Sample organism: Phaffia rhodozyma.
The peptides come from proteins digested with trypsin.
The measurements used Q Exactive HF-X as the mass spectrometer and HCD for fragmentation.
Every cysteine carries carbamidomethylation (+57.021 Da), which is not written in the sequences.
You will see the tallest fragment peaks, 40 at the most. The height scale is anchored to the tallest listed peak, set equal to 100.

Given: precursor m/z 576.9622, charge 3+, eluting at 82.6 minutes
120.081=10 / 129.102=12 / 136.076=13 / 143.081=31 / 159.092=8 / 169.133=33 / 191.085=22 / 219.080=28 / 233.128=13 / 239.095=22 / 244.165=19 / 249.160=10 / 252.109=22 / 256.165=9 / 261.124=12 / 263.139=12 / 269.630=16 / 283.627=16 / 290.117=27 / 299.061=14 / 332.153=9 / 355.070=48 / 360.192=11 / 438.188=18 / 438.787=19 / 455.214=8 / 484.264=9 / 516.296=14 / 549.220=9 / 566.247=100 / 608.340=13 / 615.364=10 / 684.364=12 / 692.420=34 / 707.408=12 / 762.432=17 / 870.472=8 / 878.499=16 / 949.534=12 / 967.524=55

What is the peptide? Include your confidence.
NHWQPVPYVYNALK (prob. 90%)

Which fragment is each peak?
608.340 -> y5 | 707.408 -> y6 | 870.472 -> y7 | 967.524 -> y8 | 484.264 -> y8^2 | 252.109 -> b2 | 438.188 -> b3 | 566.247 -> b4 | 283.627 -> b4^2 | 332.153 -> b5^2 | 129.102 -> y1-H2O | 549.220 -> b4-NH3 | 360.192 -> int. VPY | 136.076 -> imm(Y) | 159.092 -> imm(W)

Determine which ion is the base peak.
That's b4 at m/z 566.247, in other words the first 4 residues (NHWQ), charge 1+.

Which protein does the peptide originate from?
Glycosyl transferase family 8 protein (GTA8, A0A1C9U6A8), residues 237 to 250; the same sequence is also encoded elsewhere (other genes: 1).

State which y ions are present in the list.
y5, y6, y7 and y8.